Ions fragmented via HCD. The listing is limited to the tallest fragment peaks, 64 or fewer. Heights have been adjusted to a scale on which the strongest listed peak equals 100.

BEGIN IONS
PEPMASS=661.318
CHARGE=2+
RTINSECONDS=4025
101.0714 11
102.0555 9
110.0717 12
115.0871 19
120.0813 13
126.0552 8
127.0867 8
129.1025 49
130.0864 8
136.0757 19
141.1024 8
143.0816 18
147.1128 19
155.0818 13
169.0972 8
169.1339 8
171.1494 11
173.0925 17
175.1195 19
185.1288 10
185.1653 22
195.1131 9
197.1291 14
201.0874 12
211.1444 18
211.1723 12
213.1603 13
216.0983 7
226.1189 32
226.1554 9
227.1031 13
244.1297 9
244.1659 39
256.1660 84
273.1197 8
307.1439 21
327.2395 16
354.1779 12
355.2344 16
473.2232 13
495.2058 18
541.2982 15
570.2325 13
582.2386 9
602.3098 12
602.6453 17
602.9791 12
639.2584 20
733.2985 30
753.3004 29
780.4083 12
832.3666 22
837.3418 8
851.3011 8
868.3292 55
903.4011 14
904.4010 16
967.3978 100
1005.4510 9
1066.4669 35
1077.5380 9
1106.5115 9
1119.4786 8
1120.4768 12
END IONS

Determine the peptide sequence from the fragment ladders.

Charge 2+ and m/z 661.318 put the neutral mass of the precursor at 1320.621 Da.

y series, read from the C-terminus, beginning at water plus a proton (19.018):
y1 147.1128: +128.0950 = K
y2 307.1439: +160.0311 = C(+57.02)
y4 495.2058: +188.0619 = a gap consistent with G + M, or S + T
y5 582.2386: +87.0328 = S
y6 639.2584: +57.0198 = G
y7 753.3004: +114.0420 = N
y8 868.3292: +115.0288 = D
y9 967.3978: +99.0686 = V
y10 1066.4669: +99.0691 = V
Delta (MH+ - last y): 255.16 = a gap consistent with R + V

b ladder, starting at 1.007 for a proton, read from the N-terminus:
b2 143.0816: +142.0743 = a gap consistent with A + A
b3 256.1660: +113.0844 = L/I
b4 355.2344: +99.0684 = V

What the steps support is (142.0743 Da)LVVDNGS(188.0619 Da)C[+57.0215]K; they leave the rest open. Read L as L or I.

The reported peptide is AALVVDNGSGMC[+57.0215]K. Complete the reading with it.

142.0743: AA, 142.074 by calculation
188.0619: GM, 188.062 by calculation
Total: 1320.617 Da calculated, 1320.621 Da from the precursor.

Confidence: confident, 99%
Fragment assignments: {"147.1128": "y1 +K", "307.1439": "y2 +C[+57.0215]", "495.2058": "y4 +GM", "582.2386": "y5 +S", "639.2584": "y6 +G", "753.3004": "y7 +N", "868.3292": "y8 +D", "967.3978": "y9 +V", "1066.4669": "y10 +V", "143.0816": "b2 +AA", "256.1660": "b3 +L", "355.2344": "b4 +V", "129.1025": "y1-H2O", "130.0864": "y1-NH3", "851.3011": "y8-NH3", "115.0871": "a2", "327.2395": "a4"}